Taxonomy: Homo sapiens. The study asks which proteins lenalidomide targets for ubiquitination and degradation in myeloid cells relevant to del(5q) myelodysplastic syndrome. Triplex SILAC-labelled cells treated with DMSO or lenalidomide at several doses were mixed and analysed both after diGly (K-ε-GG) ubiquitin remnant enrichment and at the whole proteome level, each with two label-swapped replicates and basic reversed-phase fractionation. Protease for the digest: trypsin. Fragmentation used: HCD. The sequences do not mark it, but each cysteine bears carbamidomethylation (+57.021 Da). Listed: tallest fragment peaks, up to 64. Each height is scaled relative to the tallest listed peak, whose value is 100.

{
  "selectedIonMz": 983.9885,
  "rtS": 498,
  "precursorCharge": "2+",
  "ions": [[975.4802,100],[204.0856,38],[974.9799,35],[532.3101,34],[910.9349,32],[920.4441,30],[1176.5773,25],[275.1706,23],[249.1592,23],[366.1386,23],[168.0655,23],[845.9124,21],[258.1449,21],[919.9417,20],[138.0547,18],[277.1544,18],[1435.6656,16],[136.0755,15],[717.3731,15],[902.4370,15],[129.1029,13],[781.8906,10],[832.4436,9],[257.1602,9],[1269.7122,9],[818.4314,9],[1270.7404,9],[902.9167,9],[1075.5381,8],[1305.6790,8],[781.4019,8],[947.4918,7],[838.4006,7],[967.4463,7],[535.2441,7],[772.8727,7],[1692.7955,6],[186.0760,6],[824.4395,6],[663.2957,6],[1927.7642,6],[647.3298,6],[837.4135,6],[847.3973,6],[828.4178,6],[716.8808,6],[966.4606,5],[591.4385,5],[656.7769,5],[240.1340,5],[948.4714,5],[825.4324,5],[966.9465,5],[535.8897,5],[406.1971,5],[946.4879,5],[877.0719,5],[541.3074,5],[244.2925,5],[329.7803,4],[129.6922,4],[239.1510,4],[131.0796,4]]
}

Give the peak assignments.
m/z 275.1706: y(2)+ +QK
m/z 532.3101: y(4)+ +KE
m/z 647.3298: y(5)+ +D
m/z 832.4436: y(7)+ +GK
m/z 946.4879: y(8)+ +N
m/z 1075.5381: y(9)+ +E
m/z 1176.5773: y(10)+ +T
m/z 716.8808: y(12)++ +QK
m/z 781.4019: y(13)++ +E
m/z 845.9124: y(14)++ +E
m/z 277.1544: b(2)+ +YL
m/z 406.1971: b(3)+ +E
m/z 535.2441: b(4)+ +E
m/z 663.2957: b(5)+ +Q
m/z 1435.6656: b(12)+
m/z 1692.7955: b(14)+ +KE
m/z 910.9349: b(15)++ +Q
m/z 129.1029: y(1)-H2O+
m/z 257.1602: y(2)-H2O+
m/z 258.1449: y(2)-NH3+
m/z 772.8727: y(13)-NH3++
m/z 837.4135: y(14)-NH3++
m/z 838.4006: b(14)-NH3++
m/z 902.4370: b(15)-NH3++
m/z 249.1592: a(2)+
m/z 974.9799: precursor-H2O++
m/z 975.4802: precursor-NH3++
m/z 136.0755: immonium Y

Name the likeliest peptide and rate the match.
YLEEQKTENGKDKEQK
Match probability: 99%

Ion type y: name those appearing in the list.
y2, y4, y5, y7, y8, y9, y10, y12, y13 and y14.